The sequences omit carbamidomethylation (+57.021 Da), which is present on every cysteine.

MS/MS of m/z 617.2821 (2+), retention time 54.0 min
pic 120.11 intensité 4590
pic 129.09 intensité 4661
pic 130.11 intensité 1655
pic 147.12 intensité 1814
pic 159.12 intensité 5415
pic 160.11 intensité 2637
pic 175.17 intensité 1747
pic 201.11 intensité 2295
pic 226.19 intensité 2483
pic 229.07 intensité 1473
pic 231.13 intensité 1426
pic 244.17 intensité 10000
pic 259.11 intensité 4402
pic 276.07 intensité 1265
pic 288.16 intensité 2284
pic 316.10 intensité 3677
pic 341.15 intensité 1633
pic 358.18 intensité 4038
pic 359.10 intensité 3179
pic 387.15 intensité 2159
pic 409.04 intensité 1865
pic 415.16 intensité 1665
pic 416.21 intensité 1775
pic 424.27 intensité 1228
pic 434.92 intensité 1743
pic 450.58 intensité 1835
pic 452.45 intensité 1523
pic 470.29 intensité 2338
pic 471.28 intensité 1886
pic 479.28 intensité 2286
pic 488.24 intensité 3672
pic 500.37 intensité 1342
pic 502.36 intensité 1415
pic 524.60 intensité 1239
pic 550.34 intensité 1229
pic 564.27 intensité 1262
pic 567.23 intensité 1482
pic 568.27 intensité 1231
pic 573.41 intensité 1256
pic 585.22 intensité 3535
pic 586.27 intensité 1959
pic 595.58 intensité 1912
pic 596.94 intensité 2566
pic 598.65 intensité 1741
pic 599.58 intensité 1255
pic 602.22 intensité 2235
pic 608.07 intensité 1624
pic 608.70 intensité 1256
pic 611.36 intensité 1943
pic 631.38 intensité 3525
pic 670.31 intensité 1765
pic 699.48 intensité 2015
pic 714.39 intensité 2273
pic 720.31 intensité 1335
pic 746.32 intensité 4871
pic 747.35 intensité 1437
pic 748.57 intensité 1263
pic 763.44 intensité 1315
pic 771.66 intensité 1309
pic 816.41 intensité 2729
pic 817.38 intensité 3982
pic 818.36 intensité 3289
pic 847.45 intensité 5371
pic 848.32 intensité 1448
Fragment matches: [(120.11, "immonium F"), (129.09, "y1-H2O+"), (147.12, "y1+"), (226.19, "y2-H2O+"), (231.13, "a2+"), (244.17, "y2+"), (259.11, "b2+"), (288.16, "a3+"), (316.10, "b3+"), (341.15, "y3-NH3+"), (358.18, "y3+"), (387.15, "b4+"), (424.27, "y7++"), (470.29, "b5-H2O+"), (471.28, "y4+"), (488.24, "b5+"), (585.22, "b6-H2O+"), (631.38, "y5+"), (746.32, "y6+"), (747.35, "y6+ 13C"), (847.45, "y7+"), (848.32, "y7+ 13C")]
Proposed peptide: [-17.0265]-QFGATDCINPK
Probability correct: 0.99
Close rivals: none
Modified residues: cyclisation to pyroglutamate on the N-terminus | Monoisotopic mass: 1232.5496 Da | Intensity explained: 47% | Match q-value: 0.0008 | Neutral mass: 1232.550 Da

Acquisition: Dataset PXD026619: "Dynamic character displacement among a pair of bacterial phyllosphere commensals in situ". Organisms in this study: Rhizobium sp. Leaf68 and Sphingomonas sp. Leaf257. The peptides come from proteins digested with trypsin. Peptides were fragmented with HCD and the spectra were recorded on Orbitrap Fusion. Fragment tolerance: 0.5 m/z.